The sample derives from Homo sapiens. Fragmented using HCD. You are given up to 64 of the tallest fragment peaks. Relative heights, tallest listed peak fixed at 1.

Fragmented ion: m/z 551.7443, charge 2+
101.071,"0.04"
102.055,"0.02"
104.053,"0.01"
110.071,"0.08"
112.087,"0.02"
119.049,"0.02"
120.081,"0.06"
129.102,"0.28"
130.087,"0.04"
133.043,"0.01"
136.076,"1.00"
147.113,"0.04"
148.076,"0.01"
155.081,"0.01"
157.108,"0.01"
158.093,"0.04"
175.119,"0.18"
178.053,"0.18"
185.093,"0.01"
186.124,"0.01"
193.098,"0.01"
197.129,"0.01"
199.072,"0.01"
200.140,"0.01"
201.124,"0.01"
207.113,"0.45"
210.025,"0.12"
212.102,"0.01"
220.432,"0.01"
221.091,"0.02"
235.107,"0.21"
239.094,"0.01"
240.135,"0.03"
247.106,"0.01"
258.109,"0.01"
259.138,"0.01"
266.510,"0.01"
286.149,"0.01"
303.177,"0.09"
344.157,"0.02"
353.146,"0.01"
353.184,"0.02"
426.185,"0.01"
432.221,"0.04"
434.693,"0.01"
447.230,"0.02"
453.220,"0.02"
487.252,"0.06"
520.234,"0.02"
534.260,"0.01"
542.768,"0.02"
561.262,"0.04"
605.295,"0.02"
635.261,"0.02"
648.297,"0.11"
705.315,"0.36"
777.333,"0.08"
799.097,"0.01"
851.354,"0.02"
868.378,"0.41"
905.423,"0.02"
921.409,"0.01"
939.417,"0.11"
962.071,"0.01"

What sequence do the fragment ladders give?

Neutral precursor mass: 1101.474 Da, from m/z 551.7443 at charge 2+.

y ladder, starting at 19.018 for water plus a proton, read from the C-terminus:
y1 175.119: +156.101 = R
y2 303.177: +128.058 = Q
y3 432.221: +129.044 = E
y4 561.262: +129.041 = E
y5 648.297: +87.035 = S
y6 705.315: +57.018 = G
y7 868.378: +163.063 = Y
y8 939.417: +71.039 = A
Delta mass, final y ion to intact peptide (MH+): 163.06 = Y

Sequence matched: YAYGSEEQR (theoretical mass 1101.473 Da).

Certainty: confident, 99%
Interpreted peaks: Q immonium 101.07; E immonium 102.06; R-NH3 immonium 112.09; Y immonium 136.08; y1-H2O+ 157.11; y1-NH3+ 158.09; y1+ 175.12; int. YG-CO 193.10; a2+ 207.11; int. YG 221.09; b2+ 235.11; int. EQ 258.11; y2-NH3+ 286.15; y2+ 303.18; y6-H2O++ 344.16; y7-NH3++ 426.19; y3+ 432.22; y7++ 434.69; y4+ 561.26; y5+ 648.30; y6+ 705.32; y7-NH3+ 851.35; y7+ 868.38; y8-H2O+ 921.41; y8+ 939.42